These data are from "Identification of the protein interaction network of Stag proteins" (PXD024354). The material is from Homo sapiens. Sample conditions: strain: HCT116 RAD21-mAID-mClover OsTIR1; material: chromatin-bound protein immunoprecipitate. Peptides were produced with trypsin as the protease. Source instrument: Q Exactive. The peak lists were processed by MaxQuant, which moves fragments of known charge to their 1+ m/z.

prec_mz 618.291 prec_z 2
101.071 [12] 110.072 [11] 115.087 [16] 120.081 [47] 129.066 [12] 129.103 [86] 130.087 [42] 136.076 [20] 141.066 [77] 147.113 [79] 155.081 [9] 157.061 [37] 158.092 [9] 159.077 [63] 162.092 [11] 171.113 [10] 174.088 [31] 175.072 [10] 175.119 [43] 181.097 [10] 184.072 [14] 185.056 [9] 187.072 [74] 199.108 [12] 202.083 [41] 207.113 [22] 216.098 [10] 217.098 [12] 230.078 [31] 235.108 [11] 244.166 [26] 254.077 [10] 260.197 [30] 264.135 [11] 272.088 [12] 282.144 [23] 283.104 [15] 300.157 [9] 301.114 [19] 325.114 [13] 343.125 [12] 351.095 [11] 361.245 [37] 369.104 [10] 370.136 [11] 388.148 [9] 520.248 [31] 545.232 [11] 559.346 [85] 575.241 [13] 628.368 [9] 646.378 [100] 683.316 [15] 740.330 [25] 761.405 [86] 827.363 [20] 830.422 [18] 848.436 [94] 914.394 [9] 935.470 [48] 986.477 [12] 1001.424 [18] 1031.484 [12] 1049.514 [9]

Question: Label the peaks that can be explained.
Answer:
y1 147.113
y2 260.197
y3 361.245
y5 559.346
y6 646.378
y7 761.405
y8 848.436
y9 935.470
y10 1049.514
b2 187.072
b3 301.114
b4 388.148
y1-18 129.103
y1-17 130.087
y6-18 628.368
y8-18 830.422
b3-18 283.104
b4-18 370.136
a2 159.077
int(SS-18) 157.061
int(PT-28) 171.113
int(NS-28) 174.088
int(SS) 175.072
int(PT-18) 181.097
int(NS-18) 184.072
int(PT) 199.108
int(NS) 202.083
int(DN) 230.078
int(PTT-18) 282.144
int(PTT) 300.157

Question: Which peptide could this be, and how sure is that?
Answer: {"ADNSSDSPTTLK": "confident, 99%"}

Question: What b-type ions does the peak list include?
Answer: b2, b3 and b4.

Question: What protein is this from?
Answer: Protein TASOR 2 (TASOR2, Q5VWN6), residues 378 to 389.

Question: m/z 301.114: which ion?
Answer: Ion b3 is the peak at m/z 301.114: the first 3 residues (ADN), charge 1+.

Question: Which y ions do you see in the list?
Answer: y1, y2, y3, y5, y6, y7, y8, y9 and y10.